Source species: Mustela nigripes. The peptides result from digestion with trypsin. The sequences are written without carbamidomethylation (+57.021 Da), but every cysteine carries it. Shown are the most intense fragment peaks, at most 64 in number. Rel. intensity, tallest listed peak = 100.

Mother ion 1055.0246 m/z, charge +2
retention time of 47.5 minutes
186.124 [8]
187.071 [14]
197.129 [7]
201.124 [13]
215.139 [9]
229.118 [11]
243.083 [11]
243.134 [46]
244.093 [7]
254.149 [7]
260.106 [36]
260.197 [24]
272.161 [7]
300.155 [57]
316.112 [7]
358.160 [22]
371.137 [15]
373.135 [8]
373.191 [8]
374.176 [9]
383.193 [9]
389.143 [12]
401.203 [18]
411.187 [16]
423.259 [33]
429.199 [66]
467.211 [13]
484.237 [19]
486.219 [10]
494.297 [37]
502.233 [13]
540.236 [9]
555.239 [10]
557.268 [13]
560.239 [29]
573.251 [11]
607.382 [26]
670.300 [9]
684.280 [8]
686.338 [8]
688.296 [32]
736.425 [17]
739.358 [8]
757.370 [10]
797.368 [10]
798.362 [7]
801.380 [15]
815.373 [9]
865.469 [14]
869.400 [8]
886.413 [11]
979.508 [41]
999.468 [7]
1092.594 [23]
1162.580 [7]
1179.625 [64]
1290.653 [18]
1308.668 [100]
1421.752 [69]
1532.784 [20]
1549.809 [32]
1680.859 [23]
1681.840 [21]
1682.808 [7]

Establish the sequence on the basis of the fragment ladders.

Neutral mass 2108.035 Da (precursor m/z 1055.0246, 2+).

The y ions, taken from the C-terminus, build up from water plus a proton (19.018):
y2 260.197: +241.179 = perhaps K + L/I (order unknown)
y3 423.259: +163.062 = Y
y4 494.297: +71.038 = A
y5 607.382: +113.085 = L/I
y6 736.425: +129.043 = E
y7 865.469: +129.044 = E
y8 979.508: +114.039 = N
y9 1092.594: +113.086 = L/I
y10 1179.625: +87.031 = S
y11 1308.668: +129.043 = E
y12 1421.752: +113.084 = L/I
y13 1549.809: +128.057 = Q
y14 1680.859: +131.050 = M
Interval from the last y ion to the full peptide (MH+): 428.18 = a gap (residues unknown)

b ions: N-terminus first, starting mass one proton (1.007):
b 187.071: +186.064 = perhaps W, or A + D, or E + G (order unknown)
b 300.155: +113.084 = L/I
b 429.199: +129.044 = E
b 560.239: +131.040 = M
b 688.296: +128.057 = Q
b 801.380: +113.084 = L/I

These steps get as far as {186.064}LEMQLESLNEELAY{241.179}, leaving the gaps open. Read L as L or I.

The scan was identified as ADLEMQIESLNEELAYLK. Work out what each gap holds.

AD accounts for the 186.064 gap (calc. 186.064).
LK accounts for the 241.179 gap (calc. 241.179).
Calculated mass 2108.035 Da; observed 2108.035 Da.

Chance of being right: 0.99
Assigned peaks: 260.197 -> y2, 423.259 -> y3, 494.297 -> y4, 607.382 -> y5, 736.425 -> y6, 865.469 -> y7, 979.508 -> y8, 1092.594 -> y9, 1179.625 -> y10, 1308.668 -> y11, 1421.752 -> y12, 1549.809 -> y13, 1680.859 -> y14, 187.071 -> b2, 300.155 -> b3, 429.199 -> b4, 560.239 -> b5, 688.296 -> b6, 801.380 -> b7, 1290.653 -> y11-H2O, 1532.784 -> y13-NH3, 411.187 -> b4-H2O, 272.161 -> a3, 401.203 -> a4, 201.124 -> internal-SL, 215.139 -> internal-LE-CO, 229.118 -> internal-DL, 243.134 -> internal-LE, 244.093 -> internal-NE, 260.106 -> internal-MQ, 358.160 -> internal-DLE, 373.135 -> internal-NEE, 373.191 -> internal-MQI, 374.176 -> internal-LEM, 486.219 -> internal-LNEE, 502.233 -> internal-LEMQ